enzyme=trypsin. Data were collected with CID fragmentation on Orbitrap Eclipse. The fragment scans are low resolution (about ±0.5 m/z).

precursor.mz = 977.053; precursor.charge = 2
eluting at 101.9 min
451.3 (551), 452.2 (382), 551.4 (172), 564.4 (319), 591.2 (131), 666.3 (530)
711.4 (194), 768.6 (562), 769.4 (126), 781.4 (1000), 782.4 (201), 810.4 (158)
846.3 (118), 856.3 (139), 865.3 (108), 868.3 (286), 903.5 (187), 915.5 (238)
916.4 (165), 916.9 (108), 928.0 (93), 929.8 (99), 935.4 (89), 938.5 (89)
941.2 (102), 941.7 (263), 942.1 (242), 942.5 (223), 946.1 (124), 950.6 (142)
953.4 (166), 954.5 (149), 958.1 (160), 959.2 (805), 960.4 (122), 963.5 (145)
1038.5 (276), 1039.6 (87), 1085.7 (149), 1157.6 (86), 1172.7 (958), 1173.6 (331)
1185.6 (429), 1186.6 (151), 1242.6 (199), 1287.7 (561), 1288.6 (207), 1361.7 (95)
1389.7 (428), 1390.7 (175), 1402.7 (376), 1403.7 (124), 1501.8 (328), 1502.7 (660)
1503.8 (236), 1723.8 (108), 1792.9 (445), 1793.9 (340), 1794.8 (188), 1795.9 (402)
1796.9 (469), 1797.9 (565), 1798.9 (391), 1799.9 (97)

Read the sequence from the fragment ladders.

Taking the precursor at m/z 977.053 with its charge of 2+, we get a neutral mass of 1952.091 Da.

y series, C-terminal residue first, counted from water plus a proton (19.018):
y1 451.3: +432.3 = K(+304.21)
y2 564.4: +113.1 = L/I
y3 711.4: +147.0 = F
y4 768.6: +57.2 = G
y5 915.5: +146.9 = F
y7 1085.7: +170.2 = a gap that could be A + V, or G + L/I
y8 1172.7: +87.0 = S
y9 1287.7: +115.0 = D
y10 1402.7: +115.0 = D
y11 1501.8: +99.1 = V
Remainder from the last y ion to MH+: 451.3 = F with the terminal +304.21

The b series is read from the N-terminus and starts from a proton (1.007):
b2 551.4: +550.4 = a gap that could be D + M, or F + V, or M(+15.99) + V, after taking off the terminal +304.21
b3 666.3: +114.9 = D
b4 781.4: +115.1 = D
b5 868.3: +86.9 = S
b7 1038.5: +170.2 = a gap that could be A + V, or G + L/I
b8 1185.6: +147.1 = F
b9 1242.6: +57.0 = G
b10 1389.7: +147.1 = F
b11 1502.7: +113.0 = L/I
MH+ minus water minus the last b ion: 432.4 = K(+304.21)

Combined: [+304.2071]-FVDDS[170.2]FGFLK[+304.2071]. These steps give only the mass of each gap. Leu and Ile weigh the same, so both are written L.

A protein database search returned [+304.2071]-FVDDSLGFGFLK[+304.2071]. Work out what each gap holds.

170.2 = LG (calculated 170.106)
Calculated mass 1952.090 Da; observed 1952.091 Da.

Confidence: very strong, 99%
Matched peaks: y1 = 451.3, b2 = 551.4, y2 = 564.4, b3 = 666.3, y3 = 711.4, y4 = 768.6, y4 iso1 = 769.4, b4 = 781.4, b4 iso1 = 782.4, b5 = 868.3, y5 = 915.5, y5 iso1 = 916.4, b6-H2O = 963.5, b7 = 1038.5, b7 iso1 = 1039.6, y7 = 1085.7, a8 = 1157.6, y8 = 1172.7, y8 iso1 = 1173.6, b8 = 1185.6, b8 iso1 = 1186.6, b9 = 1242.6, y9 = 1287.7, y9 iso1 = 1288.6, b10 = 1389.7, b10 iso1 = 1390.7, y10 = 1402.7, y10 iso1 = 1403.7, y11 = 1501.8, b11 = 1502.7, b11 iso1 = 1503.8